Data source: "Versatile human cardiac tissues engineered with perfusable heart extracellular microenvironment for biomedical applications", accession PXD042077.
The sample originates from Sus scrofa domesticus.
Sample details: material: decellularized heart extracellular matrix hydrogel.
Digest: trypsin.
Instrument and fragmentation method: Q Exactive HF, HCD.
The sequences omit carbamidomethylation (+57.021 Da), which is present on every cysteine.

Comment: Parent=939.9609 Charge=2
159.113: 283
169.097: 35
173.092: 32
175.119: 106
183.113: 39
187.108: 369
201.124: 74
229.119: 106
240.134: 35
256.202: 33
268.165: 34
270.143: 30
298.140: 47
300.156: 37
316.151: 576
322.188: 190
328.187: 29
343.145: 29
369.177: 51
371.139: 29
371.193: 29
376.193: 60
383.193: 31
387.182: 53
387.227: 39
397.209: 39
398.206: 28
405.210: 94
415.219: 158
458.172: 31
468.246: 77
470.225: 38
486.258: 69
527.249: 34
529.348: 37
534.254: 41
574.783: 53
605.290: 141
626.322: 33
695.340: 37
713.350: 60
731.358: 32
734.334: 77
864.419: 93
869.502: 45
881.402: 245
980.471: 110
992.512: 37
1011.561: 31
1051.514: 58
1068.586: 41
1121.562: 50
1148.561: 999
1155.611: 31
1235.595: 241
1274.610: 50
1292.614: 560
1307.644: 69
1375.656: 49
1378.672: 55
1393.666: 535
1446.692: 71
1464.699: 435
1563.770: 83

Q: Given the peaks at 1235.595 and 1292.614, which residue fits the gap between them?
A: For a gap of 57.019, the match is glycine (G), with residue mass 57.021.

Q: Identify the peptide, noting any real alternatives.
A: {"SVEVATGSPAVFEAETER": "near certain, 99%"}

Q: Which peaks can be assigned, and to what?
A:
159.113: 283 a2+
169.097: 35 b2-H2O+
173.092: 32 internal-AT
175.119: 106 y1+
183.113: 39 unknown
187.108: 369 b2+
201.124: 74 internal-VE-CO
229.119: 106 internal-VE
240.134: 35 unknown
256.202: 33 unknown
268.165: 34 internal-PAV
270.143: 30 unknown
298.140: 47 b3-H2O+
300.156: 37 internal-EVA
316.151: 576 b3+
322.188: 190 unknown
328.187: 29 internal-VEV
343.145: 29 unknown
369.177: 51 unknown
371.139: 29 unknown
371.193: 29 unknown
376.193: 60 unknown
383.193: 31 unknown
387.182: 53 unknown
387.227: 39 a4+
397.209: 39 b4-H2O+
398.206: 28 unknown
405.210: 94 y3+
415.219: 158 b4+
458.172: 31 unknown
468.246: 77 b5-H2O+
470.225: 38 unknown
486.258: 69 b5+
527.249: 34 unknown
529.348: 37 unknown
534.254: 41 y4+
574.783: 53 y10++
605.290: 141 y5+
626.322: 33 b7-H2O+
695.340: 37 unknown
713.350: 60 b8-H2O+
731.358: 32 b8+
734.334: 77 y6+
864.419: 93 unknown
869.502: 45 unknown
881.402: 245 y7+
980.471: 110 y8+
992.512: 37 unknown
1011.561: 31 unknown
1051.514: 58 y9+
1068.586: 41 unknown
1121.562: 50 unknown
1148.561: 999 y10+
1155.611: 31 unknown
1235.595: 241 y11+
1274.610: 50 unknown
1292.614: 560 y12+
1307.644: 69 unknown
1375.656: 49 y13-H2O+
1378.672: 55 unknown
1393.666: 535 y13+
1446.692: 71 y14-H2O+
1464.699: 435 y14+
1563.770: 83 y15+
Likely co-fragmented peptide: STVTLAWEKPLYDGGSR/2 at m/z 940.48, with 376.193 -> y4+, 864.419 -> y8+, 992.512 -> y9+, 1121.562 -> y10+, 1307.644 -> y11+, 1378.672 -> y12+